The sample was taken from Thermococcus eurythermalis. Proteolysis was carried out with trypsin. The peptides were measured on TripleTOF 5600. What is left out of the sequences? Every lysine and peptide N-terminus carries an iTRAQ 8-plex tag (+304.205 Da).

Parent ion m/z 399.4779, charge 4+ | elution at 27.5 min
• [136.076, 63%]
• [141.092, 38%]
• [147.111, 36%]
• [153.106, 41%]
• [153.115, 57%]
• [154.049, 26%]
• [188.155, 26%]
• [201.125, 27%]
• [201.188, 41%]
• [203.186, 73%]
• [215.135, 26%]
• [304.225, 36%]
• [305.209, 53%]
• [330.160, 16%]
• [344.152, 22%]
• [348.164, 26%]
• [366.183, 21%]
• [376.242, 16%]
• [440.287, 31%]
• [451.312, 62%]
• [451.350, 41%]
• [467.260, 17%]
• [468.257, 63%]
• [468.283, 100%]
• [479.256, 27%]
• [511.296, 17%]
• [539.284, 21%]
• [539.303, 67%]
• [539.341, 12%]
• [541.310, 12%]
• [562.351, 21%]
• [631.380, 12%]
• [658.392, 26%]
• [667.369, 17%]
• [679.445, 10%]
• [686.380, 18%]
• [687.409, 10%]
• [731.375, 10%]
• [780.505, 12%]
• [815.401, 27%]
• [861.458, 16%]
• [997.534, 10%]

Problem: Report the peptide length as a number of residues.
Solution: Its length is 8 residues.

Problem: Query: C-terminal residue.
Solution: K = lysine.

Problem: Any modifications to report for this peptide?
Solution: None to report.

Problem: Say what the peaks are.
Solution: 451.312: y1+ +K, 667.369: y3+ +SE, 780.505: y4+ +L, 468.283: b1+ +Y, 539.303: b2+ +A, 686.380: b3+ +F, 815.401: b4+ +E, 562.351: y2-H2O+, 997.534: b6-H2O+, 440.287: a1+, 511.296: a2+, 658.392: a3+, 330.160: int. ELS, 136.076: imm Y, 305.209: tag ion

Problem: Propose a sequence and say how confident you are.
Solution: YAFELSEK - near certain, 99%

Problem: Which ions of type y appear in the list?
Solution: y1, y3 and y4.